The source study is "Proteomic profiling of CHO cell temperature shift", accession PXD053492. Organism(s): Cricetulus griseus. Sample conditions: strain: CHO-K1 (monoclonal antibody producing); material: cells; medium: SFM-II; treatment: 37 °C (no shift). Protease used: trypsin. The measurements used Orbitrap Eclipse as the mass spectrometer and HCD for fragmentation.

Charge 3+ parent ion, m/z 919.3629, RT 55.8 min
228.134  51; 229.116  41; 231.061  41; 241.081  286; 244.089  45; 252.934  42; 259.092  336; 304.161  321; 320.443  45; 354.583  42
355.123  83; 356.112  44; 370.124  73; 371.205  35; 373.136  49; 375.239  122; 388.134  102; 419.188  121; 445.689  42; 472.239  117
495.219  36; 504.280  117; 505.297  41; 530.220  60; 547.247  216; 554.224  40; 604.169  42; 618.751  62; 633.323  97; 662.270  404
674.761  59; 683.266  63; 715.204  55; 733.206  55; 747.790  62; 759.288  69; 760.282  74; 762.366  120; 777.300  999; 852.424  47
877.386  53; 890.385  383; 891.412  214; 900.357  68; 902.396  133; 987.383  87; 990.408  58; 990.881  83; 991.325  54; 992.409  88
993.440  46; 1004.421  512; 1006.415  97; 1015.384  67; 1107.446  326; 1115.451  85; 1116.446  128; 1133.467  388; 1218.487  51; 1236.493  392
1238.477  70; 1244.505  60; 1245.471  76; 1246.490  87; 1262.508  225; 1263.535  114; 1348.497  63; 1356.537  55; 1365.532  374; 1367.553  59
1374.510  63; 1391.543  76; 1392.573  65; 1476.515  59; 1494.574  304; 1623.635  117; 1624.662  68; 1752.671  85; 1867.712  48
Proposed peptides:
  KFVEEEDDDEEEEENLDDQDER - very strong
Modifications: none; Calculated mass: 2755.0740 Da; Precursor mass error: -2.6 ppm; Bond coverage: 18 of 21; Residues the ladder does not order: K1-V3, E21-R22
Marked peaks: y2 304.161; y3 419.188; y4 547.247; y5 662.270; y6 777.300; y7 890.385; y7^2 445.689; y8 1004.421; y9 1133.467; y10 1262.508; y11 1391.543; b3 375.239; b4 504.280; b5 633.323; b6 762.366; b7 877.386; b8 992.409; b9 1107.446; b9^2 554.224; b10 1236.493; b10^2 618.751; b11 1365.532; b11^2 683.266; b12 1494.574; b12^2 747.790; b13 1623.635; b14 1752.671; b16^2 990.408; y4-NH3 530.220; y6-H2O 759.288; y6-NH3 760.282; y9-H2O 1115.451; y9-NH3 1116.446; y10-H2O 1244.505; y10-NH3 1245.471; y11-NH3 1374.510; b10-H2O 1218.487; b11-NH3 1348.497; b11-NH3^2 674.761; internal NL 228.134; internal VE 229.116; internal DD 231.061; internal EE-H2O 241.081; internal EE 259.092; internal EEN-H2O 355.123; internal EEE-H2O 370.124; internal EEN 373.136; internal EEE 388.134